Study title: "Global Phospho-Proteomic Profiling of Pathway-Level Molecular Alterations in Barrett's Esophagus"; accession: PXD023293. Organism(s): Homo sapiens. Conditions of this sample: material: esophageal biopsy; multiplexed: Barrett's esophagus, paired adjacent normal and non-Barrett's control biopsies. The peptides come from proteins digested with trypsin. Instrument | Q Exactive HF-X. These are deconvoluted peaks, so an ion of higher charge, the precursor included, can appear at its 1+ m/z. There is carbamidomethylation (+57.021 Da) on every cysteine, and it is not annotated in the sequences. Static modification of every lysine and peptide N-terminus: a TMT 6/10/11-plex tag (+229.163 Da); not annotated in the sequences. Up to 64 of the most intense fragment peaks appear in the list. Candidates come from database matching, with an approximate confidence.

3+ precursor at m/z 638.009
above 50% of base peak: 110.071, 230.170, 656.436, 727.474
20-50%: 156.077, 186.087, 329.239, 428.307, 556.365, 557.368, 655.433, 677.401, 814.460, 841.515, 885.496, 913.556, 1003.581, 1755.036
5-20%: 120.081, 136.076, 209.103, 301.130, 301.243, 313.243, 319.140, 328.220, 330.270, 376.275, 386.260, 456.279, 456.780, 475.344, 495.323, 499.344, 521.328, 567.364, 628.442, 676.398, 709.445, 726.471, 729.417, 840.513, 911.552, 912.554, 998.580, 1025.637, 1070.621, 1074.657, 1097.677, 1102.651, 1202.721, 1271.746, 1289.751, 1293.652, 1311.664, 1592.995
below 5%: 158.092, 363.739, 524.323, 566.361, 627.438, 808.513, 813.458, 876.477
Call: TNVANFPGHSGPITSIA 0.30
Observed mass: 1911.005 Da
Fragment matches: 230.17 cleaved tag, 110.07 H immonium, 729.42 b5, 120.08 F immonium, 1311.66 b11, 1293.65 b11-H2O, 876.48 b6